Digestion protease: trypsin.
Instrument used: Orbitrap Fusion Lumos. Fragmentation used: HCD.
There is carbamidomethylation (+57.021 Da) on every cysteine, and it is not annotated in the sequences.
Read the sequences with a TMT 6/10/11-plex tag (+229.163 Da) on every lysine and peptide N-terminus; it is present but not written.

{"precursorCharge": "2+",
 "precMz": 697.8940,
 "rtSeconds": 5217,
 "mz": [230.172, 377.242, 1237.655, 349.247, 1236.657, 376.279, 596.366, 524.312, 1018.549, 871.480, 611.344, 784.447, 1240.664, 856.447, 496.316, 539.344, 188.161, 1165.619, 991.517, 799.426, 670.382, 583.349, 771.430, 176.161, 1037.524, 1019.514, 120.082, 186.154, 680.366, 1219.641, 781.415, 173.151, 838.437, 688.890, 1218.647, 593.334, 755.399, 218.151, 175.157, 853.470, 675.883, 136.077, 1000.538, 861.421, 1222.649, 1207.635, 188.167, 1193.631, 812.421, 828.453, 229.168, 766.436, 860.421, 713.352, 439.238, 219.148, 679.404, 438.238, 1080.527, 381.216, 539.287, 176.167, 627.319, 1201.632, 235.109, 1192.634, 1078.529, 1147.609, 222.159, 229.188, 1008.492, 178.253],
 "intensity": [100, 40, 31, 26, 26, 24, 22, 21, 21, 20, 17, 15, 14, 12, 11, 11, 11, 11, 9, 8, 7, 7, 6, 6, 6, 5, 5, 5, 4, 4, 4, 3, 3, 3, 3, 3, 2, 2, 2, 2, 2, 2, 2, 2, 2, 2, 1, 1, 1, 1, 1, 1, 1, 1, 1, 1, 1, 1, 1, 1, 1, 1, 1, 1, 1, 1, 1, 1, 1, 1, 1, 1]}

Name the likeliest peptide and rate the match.
FFSSTGYK (0.99)

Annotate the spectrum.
{"intact tag": 230.172, "b1": 377.242, "a1": 349.247, "y1": 376.279, "y3": 596.366, "b2": 524.312, "y7": 1018.549, "y6": 871.480, "b3": 611.344, "y5": 784.447, "b6": 856.447, "a2": 496.316, "y2": 539.344, "a7": 991.517, "b5": 799.426, "a3": 583.349, "a5": 771.430, "b7": 1019.514, "Imm-F": 120.082, "b4-H2O": 680.366, "b5-H2O": 781.415, "b6-H2O": 838.437, "prec-H2O++": 688.890, "b3-H2O": 593.334, "y6-H2O": 853.470, "Imm-Y": 136.077, "y7-H2O": 1000.538, "a6": 828.453, "y5-H2O": 766.436, "y4-H2O": 679.404, "int. FS": 235.109}

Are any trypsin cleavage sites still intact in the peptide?
Count: 0.

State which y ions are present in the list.
y1, y2, y3, y5, y6 and y7.

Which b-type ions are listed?
b1, b2, b3, b5, b6 and b7.